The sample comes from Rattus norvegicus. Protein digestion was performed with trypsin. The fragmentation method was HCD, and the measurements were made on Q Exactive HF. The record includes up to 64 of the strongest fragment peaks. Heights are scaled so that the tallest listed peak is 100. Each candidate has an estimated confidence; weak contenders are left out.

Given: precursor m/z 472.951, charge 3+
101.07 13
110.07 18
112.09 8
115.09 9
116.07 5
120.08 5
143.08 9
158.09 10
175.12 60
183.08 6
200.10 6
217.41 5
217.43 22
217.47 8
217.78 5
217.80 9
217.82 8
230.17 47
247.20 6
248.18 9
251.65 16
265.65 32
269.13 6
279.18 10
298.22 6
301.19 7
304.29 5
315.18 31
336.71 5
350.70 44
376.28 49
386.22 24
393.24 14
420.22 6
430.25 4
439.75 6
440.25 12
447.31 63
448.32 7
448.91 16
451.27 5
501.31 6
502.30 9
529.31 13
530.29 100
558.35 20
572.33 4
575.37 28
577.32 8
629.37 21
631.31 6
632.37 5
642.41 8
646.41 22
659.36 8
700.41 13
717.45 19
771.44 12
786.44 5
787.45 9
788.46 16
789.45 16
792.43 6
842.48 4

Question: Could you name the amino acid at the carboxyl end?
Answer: That is lysine (K).

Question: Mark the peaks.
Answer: y1 376.28, y2 447.31, y3 575.37, y4 646.41, y5 717.45, b1 393.24, b2 530.29, b2(2+) 265.65, b3 629.37, b3(2+) 315.18, b4 700.41, b4(2+) 350.70, b5 771.44, b5(2+) 386.22, b6 842.48, y3-NH3 558.35, a2 502.30, int. AA-CO 115.09, int. AA 143.08, int. AQ 200.10, immonium Q 101.07, immonium H 110.07, tag ion 230.17

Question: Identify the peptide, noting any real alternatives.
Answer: [+229.1629]-YHVAAAQAK[+229.1629]
Confidence in the match: 99%
Could also be: none

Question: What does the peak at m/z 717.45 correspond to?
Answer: The peak at m/z 717.45 comes from y5, that is, the last 5 residues (AAQAK), charge 1+.

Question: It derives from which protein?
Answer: Coiled-coil and C2 domain-containing protein 1A (Cc2d1a, Q66HA5), residues 351 to 359.